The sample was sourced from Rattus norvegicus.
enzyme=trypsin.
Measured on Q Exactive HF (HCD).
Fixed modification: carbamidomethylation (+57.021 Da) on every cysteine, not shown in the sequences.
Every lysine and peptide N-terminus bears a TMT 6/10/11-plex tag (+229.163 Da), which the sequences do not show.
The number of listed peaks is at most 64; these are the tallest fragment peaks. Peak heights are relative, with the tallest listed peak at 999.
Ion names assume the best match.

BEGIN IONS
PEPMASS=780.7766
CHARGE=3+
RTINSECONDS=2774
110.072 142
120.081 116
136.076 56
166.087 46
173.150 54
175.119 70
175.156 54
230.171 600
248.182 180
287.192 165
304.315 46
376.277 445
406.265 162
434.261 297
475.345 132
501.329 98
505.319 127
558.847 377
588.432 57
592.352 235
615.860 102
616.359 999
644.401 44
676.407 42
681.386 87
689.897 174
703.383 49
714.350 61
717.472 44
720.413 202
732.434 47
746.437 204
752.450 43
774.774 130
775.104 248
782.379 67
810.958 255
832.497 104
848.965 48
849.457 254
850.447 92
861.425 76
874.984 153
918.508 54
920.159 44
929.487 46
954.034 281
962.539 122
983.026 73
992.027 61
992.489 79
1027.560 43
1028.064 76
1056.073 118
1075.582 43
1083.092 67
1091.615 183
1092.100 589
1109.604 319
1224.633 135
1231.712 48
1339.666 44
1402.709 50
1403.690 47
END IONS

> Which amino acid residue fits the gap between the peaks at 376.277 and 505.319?
The gap amounts to 129.042; the matching residue is glutamate (E) at residue mass 129.043.

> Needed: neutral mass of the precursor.
2339.308 Da = 3 × (m/z − 1.00728).

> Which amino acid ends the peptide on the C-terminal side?
Lysine (K).

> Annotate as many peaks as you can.
120.081 → F immonium
230.171 → cleaved tag
287.192 → b1
376.277 → y1
406.265 → a2
434.261 → b2
501.329 → b5^2+
505.319 → y2
558.847 → b6^2+
592.352 → y3
616.359 → b7^2+
644.401 → b4
681.386 → b8-17^2+
689.897 → b8^2+
703.383 → y4-17
720.413 → y4
746.437 → b9^2+
774.774 → p-18^3+
775.104 → p-17^3+
810.958 → b10^2+
848.965 → y10^2+
849.457 → y5
874.984 → b11^2+
918.508 → b12^2+
954.034 → y12^2+
962.539 → y6
983.026 → b13^2+
1027.560 → y13^2+
1028.064 → y13^2+ isotope
1109.604 → y7
1224.633 → y8
1231.712 → b7
1339.666 → y9

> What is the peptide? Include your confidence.
GFPIKDDFLEQSEK (firm)
Probable second peptide in the scan: HMSEFMQCNLDELVK (3+), giving y2 475.345, y3 588.432, b4 714.350, y4 717.472, y5 832.497